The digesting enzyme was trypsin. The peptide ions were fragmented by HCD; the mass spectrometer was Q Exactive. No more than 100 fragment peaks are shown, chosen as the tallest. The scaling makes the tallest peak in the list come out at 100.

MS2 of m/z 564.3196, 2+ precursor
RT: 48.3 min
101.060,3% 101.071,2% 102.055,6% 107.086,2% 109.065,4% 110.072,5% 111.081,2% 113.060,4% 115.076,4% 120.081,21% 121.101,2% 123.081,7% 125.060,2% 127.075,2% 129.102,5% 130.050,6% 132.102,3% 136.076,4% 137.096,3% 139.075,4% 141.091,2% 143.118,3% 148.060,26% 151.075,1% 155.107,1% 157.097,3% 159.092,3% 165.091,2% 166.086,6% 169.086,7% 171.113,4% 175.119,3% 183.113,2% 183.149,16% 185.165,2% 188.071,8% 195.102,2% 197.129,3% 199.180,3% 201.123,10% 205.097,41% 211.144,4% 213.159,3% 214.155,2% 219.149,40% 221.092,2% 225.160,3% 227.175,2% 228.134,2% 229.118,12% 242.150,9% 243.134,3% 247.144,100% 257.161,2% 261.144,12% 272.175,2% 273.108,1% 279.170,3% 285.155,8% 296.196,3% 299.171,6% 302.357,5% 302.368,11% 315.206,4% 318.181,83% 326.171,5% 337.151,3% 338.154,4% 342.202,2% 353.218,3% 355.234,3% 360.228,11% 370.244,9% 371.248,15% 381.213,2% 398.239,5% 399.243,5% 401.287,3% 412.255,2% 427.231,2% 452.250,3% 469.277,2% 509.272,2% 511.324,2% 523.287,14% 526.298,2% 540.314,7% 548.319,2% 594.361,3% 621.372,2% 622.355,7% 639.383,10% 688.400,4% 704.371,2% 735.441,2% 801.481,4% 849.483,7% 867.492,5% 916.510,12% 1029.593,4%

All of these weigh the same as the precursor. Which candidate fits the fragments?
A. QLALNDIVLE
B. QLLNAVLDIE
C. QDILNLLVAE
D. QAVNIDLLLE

Chosen: B (QLLNAVLDIE).

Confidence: very high
Peak labels: 148.060 y_1+; 523.287 b_5-NH3+; 261.144 y_2+; 639.383 b_6+; 242.150 b_2+; 540.314 b_5+; 622.355 b_6-NH3+; 849.483 b_8-H2O+; 130.050 y_1-H2O+; 102.055 imm(E); 867.492 b_8+; 355.234 b_3+; 243.134 y_2-H2O+; 452.250 b_4-NH3+; 101.071 a_1+; 621.372 b_6-H2O+; 214.155 a_2+; 469.277 b_4+; 735.441 b_7-NH3+